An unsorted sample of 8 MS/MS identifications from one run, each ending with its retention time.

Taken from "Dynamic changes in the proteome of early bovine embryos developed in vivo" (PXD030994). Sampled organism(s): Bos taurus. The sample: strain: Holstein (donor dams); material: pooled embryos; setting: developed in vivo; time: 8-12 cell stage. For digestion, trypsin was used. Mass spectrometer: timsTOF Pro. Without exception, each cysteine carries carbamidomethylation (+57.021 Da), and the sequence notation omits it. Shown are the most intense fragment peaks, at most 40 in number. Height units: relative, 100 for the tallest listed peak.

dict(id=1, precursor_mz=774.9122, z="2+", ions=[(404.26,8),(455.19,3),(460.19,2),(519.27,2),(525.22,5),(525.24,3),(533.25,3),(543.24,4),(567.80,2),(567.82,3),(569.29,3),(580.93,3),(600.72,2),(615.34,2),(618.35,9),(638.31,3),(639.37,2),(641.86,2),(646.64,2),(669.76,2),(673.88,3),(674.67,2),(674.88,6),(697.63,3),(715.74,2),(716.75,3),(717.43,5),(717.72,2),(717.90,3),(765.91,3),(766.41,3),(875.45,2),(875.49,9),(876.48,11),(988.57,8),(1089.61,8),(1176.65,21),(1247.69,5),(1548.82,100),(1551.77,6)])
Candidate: DSVASTITGVVDRTK, 99%
Interpreted peaks:
  1548.82 prec
  1176.65 y11
  618.35 y5
  875.49 y8
  988.57 y9
  404.26 y3
  1089.61 y10
  717.43 y6
  1247.69 y12
  543.24 b6-H2O
  766.41 prec-NH3^2
  673.88 y13^2
  765.91 prec-H2O^2
  519.27 y4
  615.34 y12-H2O^2
tR = 56.8 min

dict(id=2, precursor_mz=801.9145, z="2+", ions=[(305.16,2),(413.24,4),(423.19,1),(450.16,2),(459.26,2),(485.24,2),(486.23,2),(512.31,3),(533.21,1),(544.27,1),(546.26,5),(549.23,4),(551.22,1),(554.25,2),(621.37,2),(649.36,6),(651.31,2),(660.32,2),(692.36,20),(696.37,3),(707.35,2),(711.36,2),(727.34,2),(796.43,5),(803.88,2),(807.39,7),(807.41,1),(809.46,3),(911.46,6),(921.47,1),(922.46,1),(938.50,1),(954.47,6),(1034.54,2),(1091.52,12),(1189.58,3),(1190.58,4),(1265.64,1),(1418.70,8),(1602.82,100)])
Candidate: AIVEVHFDPTTAFR, 99%
Interpreted peaks:
  1602.82 prec
  692.36 y6
  1091.52 y9
  1418.70 y12
  807.39 y7
  649.36 b6
  954.47 y8
  911.46 b8
  796.43 b7
  546.26 y9^2
  413.24 b4
  1190.58 y10
  512.31 b5
  621.37 a6
  305.16 y2-NH3
  651.31 y11-H2O^2
  660.32 y11^2
Looks chimeric with: TSM(ox)NVNEIFM(ox)AIAK, charge 2, m/z 800.88; its peaks: b4 450.16, b5 549.23, y6 696.37, y7 809.46, y11 1265.64
tR = 71.2 min

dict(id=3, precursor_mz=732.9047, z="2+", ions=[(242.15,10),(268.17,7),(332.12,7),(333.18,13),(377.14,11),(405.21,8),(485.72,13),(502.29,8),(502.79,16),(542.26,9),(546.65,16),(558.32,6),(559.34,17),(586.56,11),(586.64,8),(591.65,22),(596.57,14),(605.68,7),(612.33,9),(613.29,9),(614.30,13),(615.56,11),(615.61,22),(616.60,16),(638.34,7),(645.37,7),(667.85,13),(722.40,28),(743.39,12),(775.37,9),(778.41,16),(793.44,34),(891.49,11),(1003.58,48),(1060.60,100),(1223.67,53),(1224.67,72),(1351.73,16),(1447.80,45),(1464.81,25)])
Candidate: LQYGPLAYILGEK, 99%
Interpreted peaks:
  1060.60 y10
  1224.67 y11 iso1
  1223.67 y11
  1003.58 y9
  793.44 y7
  722.40 y6
  1464.81 prec
  559.34 y5
  1351.73 y12
  333.18 y3
  667.85 y12-NH3^2
  242.15 b2
  542.26 b5-NH3
  612.33 y11^2
  502.29 y9^2
  405.21 b3
  558.32 internal PLAYI
tR = 87.7 min

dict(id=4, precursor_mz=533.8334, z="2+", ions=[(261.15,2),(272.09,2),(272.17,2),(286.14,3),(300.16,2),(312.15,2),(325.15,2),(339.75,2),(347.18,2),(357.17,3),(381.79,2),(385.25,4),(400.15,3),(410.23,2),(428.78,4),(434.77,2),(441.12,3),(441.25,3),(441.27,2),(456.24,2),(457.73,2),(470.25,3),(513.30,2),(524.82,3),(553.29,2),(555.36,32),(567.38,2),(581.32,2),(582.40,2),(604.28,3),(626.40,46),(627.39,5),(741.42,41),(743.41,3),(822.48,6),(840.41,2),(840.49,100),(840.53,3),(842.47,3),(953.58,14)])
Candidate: LIVDAGLIPR, 99%
Interpreted peaks:
  840.49 y8
  626.40 y6
  741.42 y7
  555.36 y5
  953.58 y9
  822.48 y8-H2O
  385.25 y3
  286.14 internal VDA
  524.82 prec-H2O^2
  357.17 internal DAGL
  272.17 y2
  441.27 b4
tR = 66.6 min

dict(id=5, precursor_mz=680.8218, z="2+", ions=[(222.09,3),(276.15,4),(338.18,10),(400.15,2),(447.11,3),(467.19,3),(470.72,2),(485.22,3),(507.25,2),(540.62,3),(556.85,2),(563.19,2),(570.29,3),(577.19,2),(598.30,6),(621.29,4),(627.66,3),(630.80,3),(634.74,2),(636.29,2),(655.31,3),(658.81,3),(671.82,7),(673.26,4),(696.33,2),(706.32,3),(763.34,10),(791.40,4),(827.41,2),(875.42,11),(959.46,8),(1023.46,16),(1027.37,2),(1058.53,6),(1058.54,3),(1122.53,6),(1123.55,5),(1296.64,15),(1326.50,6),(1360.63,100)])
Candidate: THVM(ox)LGAETEEK, 99%
Interpreted peaks:
  1360.63 prec
  1023.46 y9
  338.18 b3
  763.34 y7
  959.46 y9-CH4SO
  671.82 prec-H2O^2
  1122.53 y10
  598.30 b5
  791.40 b8-CH4SO
  276.15 y2
  621.29 y11-H2O^2
  706.32 y6
  1058.54 y10-CH4SO
  485.22 b4
  655.31 b6
tR = 11.5 min

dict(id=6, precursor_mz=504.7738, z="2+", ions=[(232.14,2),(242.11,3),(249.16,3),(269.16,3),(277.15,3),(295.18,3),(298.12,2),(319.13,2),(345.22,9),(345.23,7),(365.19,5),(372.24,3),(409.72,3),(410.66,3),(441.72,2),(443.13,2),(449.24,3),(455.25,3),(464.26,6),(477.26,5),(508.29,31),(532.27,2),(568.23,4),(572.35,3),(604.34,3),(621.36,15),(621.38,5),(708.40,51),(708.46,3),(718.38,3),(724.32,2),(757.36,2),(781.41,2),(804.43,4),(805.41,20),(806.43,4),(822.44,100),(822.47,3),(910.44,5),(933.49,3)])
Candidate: SVNSLYLGR, 99%
Interpreted peaks:
  822.44 y7
  708.40 y6
  508.29 y4
  805.41 y7-NH3
  621.36 y5
  345.22 y3
  477.26 internal SLYL
  804.43 y7-H2O
  604.34 y5-NH3
  277.15 internal LY
  232.14 y2
tR = 32.9 min

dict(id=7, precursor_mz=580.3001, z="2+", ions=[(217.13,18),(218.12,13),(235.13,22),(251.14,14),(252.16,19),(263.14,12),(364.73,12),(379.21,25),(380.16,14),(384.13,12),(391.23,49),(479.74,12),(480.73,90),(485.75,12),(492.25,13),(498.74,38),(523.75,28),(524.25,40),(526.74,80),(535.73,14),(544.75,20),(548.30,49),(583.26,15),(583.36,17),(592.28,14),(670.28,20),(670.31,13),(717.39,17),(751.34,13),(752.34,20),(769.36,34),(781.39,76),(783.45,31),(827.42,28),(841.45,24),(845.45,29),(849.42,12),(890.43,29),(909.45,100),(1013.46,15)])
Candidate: LHQGM(ox)SVPFK, 99%
Interpreted peaks:
  909.45 y8
  781.39 y7
  391.23 y3
  548.30 prec-CH4SO^2
  769.36 b7
  845.45 y8-CH4SO
  523.75 y9^2
  379.21 b3
  670.28 b6
  752.34 b7-NH3
  717.39 y7-CH4SO
  1013.46 b9
  583.26 b5
  251.14 b2
  751.34 b7-H2O
tR = 16.0 min

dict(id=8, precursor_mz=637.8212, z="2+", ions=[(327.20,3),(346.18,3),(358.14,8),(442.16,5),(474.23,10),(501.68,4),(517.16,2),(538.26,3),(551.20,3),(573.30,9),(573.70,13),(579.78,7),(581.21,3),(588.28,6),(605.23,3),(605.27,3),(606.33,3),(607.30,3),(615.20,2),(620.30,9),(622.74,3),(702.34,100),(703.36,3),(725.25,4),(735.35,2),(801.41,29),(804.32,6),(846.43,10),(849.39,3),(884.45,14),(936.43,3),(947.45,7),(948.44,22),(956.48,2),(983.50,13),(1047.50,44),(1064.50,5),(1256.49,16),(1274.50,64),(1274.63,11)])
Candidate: VQVM(ox)VPEAETR, 99%
Interpreted peaks:
  702.34 y6
  1047.50 y9
  801.41 y7
  948.44 y8
  983.50 y9-CH4SO
  1274.63 prec
  474.23 b4
  573.30 b5
  588.28 y10^2
  327.20 b3
tR = 32.8 min